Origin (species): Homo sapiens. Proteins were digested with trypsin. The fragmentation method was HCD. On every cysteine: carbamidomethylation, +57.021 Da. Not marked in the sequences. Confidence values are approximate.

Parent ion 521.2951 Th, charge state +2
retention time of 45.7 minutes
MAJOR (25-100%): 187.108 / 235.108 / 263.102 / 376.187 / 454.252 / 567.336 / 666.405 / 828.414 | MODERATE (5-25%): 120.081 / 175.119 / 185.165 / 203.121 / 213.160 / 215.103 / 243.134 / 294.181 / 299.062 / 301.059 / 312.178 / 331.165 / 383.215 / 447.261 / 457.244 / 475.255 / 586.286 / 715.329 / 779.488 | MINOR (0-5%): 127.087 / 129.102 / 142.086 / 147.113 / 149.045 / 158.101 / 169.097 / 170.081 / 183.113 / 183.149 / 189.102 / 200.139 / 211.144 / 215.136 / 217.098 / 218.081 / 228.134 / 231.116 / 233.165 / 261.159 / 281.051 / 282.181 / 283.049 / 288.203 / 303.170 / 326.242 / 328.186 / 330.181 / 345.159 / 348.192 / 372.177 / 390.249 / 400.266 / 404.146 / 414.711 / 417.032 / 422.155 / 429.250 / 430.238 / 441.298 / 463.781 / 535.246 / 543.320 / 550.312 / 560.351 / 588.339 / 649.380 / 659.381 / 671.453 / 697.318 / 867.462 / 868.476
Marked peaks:
y1 +R 175.119
y2 +H 312.178
y3 +A 383.215
y4 +A 454.252
y5 +L 567.336
y6 +V 666.405
y7 +L 779.488
y7²⁺ 390.249
y8²⁺ +F 463.781
b2 +N(deam)F 263.102
b3 +L 376.187
b4 +V 475.255
b5 +L 588.339
b6 +A 659.381
y5-NH3 550.312
y6-NH3 649.380
b4-H2O 457.244
a2 235.108
a3 348.192
a4 447.261
internal LV-CO 185.165
internal LV 213.160
internal FL-CO 233.165
internal FL 261.159
internal LVL 326.242
imm. F 120.081
Peptide: N(deam)FLVLAAHR
ID confidence: 99%
PTMs: deamidation on N1
Calculated mass: 1040.5767 Da
Error: -1.0 ppm
Bond coverage: 8 of 8
Protein: Ubiquitin-like modifier-activating enzyme ATG7 (ATG7, O95352)
Position in protein: 247-255
Neutral mass: 1040.576 Da
Residues the ladder does not order: none